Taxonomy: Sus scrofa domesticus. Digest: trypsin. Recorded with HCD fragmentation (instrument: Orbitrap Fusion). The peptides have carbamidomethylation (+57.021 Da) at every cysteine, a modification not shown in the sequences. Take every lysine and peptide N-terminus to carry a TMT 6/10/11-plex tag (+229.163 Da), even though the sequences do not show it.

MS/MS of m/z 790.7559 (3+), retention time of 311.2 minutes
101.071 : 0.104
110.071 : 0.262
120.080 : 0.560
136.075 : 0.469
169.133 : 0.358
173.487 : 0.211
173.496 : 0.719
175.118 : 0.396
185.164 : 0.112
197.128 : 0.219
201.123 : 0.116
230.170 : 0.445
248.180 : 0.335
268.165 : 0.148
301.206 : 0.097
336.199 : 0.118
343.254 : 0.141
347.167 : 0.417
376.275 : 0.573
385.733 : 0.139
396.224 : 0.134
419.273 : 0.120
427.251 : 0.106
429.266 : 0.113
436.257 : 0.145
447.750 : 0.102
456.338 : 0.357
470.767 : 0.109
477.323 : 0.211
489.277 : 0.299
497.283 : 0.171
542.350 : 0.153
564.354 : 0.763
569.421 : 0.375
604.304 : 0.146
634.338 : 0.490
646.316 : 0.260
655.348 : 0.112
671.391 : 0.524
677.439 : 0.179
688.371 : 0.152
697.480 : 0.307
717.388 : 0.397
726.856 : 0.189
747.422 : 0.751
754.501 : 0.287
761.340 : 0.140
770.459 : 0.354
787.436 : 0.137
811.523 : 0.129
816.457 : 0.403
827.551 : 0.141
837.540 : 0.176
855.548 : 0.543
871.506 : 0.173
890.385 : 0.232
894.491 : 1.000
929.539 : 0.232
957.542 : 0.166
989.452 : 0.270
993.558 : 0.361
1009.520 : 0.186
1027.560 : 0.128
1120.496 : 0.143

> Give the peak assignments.
101.071 (imm. Q), 175.118 (y1+), 230.170 (whole tag), 268.165 (internal-PVA), 343.254 (b1+), 347.167 (y3+), 396.224 (internal-PVAQ), 456.338 (b2+), 569.421 (b3+), 646.316 (y6+), 697.480 (b4+), 754.501 (b5+), 761.340 (y7+), 827.551 (a6+), 837.540 (b6-H2O+), 855.548 (b6+), 890.385 (y8+), 989.452 (y9+), 1120.496 (y10+)

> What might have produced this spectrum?
ILLQGTPVAQMVEDAIDGDR, probability 99%
Likely co-fragmented peptide: AAFDIFVLGAEDGCISTK (3+, m/z 791.42): 376.275 (y1+), 477.323 (y2+), 564.354 (y3+), 634.338 (b4+), 677.439 (y4+), 747.422 (b5+), 894.491 (b6+), 993.558 (b7+), 1009.520 (y7+)